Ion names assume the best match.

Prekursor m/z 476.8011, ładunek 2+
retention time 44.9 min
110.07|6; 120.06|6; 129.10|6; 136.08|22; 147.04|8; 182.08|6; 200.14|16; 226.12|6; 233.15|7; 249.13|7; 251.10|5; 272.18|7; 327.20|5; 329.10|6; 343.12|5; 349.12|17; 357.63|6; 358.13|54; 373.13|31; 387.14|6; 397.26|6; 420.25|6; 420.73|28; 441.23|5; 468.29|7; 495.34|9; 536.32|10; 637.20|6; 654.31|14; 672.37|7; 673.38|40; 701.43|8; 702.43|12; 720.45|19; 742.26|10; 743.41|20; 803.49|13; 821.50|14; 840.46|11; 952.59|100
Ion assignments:
233.15 → y2
495.34 → b4
720.45 → b6
821.50 → b7
441.23 → y4-NH3
702.43 → b6-H2O
803.49 → b7-H2O
468.29 → precursor-NH3^2+
952.59 → precursor
Putative IDs:
#1 RPKLPQTL (prob. 90%)
PTMs: none
Chemical formula: C43H77N13O11
Matched intensity: 32%

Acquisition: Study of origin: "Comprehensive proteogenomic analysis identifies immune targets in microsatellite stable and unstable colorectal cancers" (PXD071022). Species: Homo sapiens. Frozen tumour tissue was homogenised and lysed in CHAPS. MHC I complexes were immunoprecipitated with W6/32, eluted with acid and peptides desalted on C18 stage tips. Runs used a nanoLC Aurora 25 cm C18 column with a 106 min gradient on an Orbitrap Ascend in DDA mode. Recorded for this sample: material: primary tumor tissue (colon); clinical group: colorectal adenocarcinoma; extract: HLA class I peptides (W6/32 immunoprecipitation). The analysis was done without digesting the sample with a protease. Tandem mass spectra were obtained on Orbitrap Ascend.